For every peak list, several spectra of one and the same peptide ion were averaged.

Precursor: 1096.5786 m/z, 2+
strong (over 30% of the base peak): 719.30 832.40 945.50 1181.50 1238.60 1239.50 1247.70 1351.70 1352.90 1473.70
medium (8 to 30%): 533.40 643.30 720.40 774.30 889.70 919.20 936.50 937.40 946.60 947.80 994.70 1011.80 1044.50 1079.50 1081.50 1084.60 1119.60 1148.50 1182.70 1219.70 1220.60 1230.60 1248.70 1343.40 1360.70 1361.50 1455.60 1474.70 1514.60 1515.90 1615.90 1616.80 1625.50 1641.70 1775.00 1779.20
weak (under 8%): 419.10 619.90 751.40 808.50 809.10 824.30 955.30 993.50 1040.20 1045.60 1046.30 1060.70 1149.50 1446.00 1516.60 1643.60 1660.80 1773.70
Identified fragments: 419.10: y3; 533.40: y4; 719.30: y6; 832.40: y7; 945.50: y8; 1044.50: y9; 1181.50: y10; 1238.60: y11; 619.90: y11++; 1351.70: y12; 1514.60: y13; 1615.90: y14; 808.50: y14++; 1148.50: b10; 1247.70: b11; 1360.70: b12; 1473.70: b13; 1773.70: b16; 824.30: b7-NH3; 936.50: b8-H2O; 993.50: b9-H2O; 1230.60: b11-NH3; 1455.60: b13-H2O; 1641.70: b15-H2O; 720.40: y6 13C; 946.60: y8 13C; 1045.60: y9 13C; 1149.50: b10 13C; 1182.70: y10 13C; 1239.50: y11 13C; 1248.70: b11 13C; 1361.50: b12 13C; 1474.70: b13 13C; 1616.80: y14 13C
Assignment: NGEIYTYIGHVLISVNPFR (confidence 99%)
Modifications: none | Molecular formula: C102H154N26O28 | Cleavages seen: 11 of 18 | Protein: Myosin-1 (myo1, Q9Y7Z8) | Organism: Schizosaccharomyces pombe

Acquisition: The sample under study is from Schizosaccharomyces pombe. The method of fragmentation was CID. Fragment masses are of low resolution, good to about 0.5 m/z.